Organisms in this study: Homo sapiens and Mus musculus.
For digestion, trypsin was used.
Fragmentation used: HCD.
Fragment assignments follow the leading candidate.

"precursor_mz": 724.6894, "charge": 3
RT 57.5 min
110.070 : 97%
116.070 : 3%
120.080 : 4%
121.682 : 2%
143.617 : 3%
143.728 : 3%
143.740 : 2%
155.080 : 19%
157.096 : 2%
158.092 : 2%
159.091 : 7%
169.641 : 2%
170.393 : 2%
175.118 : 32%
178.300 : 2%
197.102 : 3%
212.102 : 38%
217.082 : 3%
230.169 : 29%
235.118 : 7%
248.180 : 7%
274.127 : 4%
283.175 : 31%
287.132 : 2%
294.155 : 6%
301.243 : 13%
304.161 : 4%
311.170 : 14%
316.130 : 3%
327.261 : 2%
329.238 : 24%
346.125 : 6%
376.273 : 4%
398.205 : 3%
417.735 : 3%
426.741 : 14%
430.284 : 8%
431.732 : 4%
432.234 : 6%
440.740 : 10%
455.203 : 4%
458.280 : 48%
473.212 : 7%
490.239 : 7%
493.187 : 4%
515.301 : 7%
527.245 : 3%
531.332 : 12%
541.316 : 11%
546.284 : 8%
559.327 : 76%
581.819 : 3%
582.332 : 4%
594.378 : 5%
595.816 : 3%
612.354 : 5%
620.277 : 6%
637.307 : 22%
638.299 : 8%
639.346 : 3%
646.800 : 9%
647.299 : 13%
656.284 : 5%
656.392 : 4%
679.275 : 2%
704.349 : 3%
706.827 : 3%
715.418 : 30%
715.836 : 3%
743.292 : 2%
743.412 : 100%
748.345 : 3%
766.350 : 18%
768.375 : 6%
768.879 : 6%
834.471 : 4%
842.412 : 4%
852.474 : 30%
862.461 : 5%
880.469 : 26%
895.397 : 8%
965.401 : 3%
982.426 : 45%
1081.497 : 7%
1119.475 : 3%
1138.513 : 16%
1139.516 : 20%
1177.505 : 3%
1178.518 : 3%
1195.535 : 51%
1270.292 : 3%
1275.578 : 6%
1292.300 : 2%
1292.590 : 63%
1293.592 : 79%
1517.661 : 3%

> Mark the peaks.
175.118 → y1
304.161 → y2
490.239 → y3
637.307 → y4
766.350 → y5
895.397 → y6
982.426 → y7
1081.497 → y8
1138.513 → y9
1195.535 → y10
1292.590 → y11
646.800 → y11++
329.238 → b1
458.280 → b2
559.327 → b3
743.412 → b5
880.469 → b6
440.740 → b6++
546.284 → b9++
595.816 → b10++
639.346 → b11++
768.375 → b13++
158.092 → y1-NH3
287.132 → y2-NH3
473.212 → y3-NH3
620.277 → y4-NH3
748.345 → y5-H2O
965.401 → y7-NH3
1178.518 → y10-NH3
1275.578 → y11-NH3
541.316 → b3-H2O
862.461 → b6-H2O
431.732 → b6-H2O++
301.243 → a1
430.284 → a2
531.332 → a3
715.418 → a5
852.474 → a6
155.080 → internal-PG
157.096 → internal-GV
212.102 → internal-PGG
217.082 → internal-SE
235.118 → internal-HP
311.170 → internal-PGGV
316.130 → internal-WE
346.125 → internal-SEE
398.205 → internal-PGGVS
527.245 → internal-PGGVSE
110.070 → Imm-H
120.080 → Imm-F
159.091 → Imm-W
230.169 → cleaved tag
647.299 → y11++ isotope
768.879 → b13++ isotope
1139.516 → y9 isotope
1293.592 → y11 isotope

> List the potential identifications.
[+229.1629]-VETPSHPGGVSEEFWER
Chance of being right: 0.99

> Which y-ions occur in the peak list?
y1, y2, y3, y4, y5, y6, y7, y8, y9, y10 and y11.